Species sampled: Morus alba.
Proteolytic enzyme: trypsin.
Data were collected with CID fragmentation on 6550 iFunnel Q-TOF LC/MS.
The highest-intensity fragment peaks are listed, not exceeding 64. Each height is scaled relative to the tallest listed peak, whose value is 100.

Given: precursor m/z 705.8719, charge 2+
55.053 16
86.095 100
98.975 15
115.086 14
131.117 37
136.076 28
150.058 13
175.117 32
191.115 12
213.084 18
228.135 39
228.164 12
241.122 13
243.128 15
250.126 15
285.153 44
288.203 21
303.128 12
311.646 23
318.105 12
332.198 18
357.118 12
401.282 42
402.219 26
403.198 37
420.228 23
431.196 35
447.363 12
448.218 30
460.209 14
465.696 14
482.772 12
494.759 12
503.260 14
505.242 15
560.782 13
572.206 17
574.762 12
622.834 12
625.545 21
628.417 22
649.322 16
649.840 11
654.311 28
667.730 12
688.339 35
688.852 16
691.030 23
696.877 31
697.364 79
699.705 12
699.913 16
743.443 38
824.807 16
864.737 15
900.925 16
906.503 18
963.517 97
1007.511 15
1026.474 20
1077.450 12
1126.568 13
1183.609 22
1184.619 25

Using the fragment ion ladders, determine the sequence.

Given a precursor m/z of 705.8719 and a charge of 2+, the neutral mass equals 1409.729 Da.

Starting from water plus a proton (19.018), the y series reads from the C-terminus:
y1 175.117: +156.099 = R
y2 288.203: +113.086 = L/I
y3 401.282: +113.079 = L/I
y5 628.417: +227.135 = possibly A + R, or L/I + N, or Q + V
y6 743.443: +115.026 = D
y7 906.503: +163.060 = Y
y8 963.517: +57.014 = G
y9 1126.568: +163.051 = Y
y10 1183.609: +57.041 = G
Difference between MH+ and the last y ion: 227.13 = possibly A + R, or L/I + N, or Q + V

b ions in order from the N-terminus, measured from a proton (1.007):
b2 228.135: +227.128 = possibly A + R, or L/I + N, or Q + V
b3 285.153: +57.018 = G
b4 448.218: +163.065 = Y
b5 505.242: +57.024 = G

Together the steps give {227.128}GYGYD{227.135}LLR, with each open stretch written as its mass. Leu and Ile weigh the same, so both are written L.

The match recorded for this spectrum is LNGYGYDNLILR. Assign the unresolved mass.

227.128: LN, 227.127 by calculation
227.135: NL, 227.127 by calculation
Total: 1409.730 Da calculated, 1409.729 Da from the precursor.

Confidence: confident
Annotation:
ion	m/z
y1	175.117
y2	288.203
y3	401.282
y5	628.417
y6	743.443
y7	906.503
y8	963.517
y9	1126.568
y10	1183.609
y11^2+	649.322
b2	228.135
b3	285.153
b4	448.218
b5	505.242
b4-NH3	431.196
precursor-H2O^2+	696.877
precursor-NH3^2+	697.364
imm L/I	86.095
imm Y	136.076
y10 13C	1184.619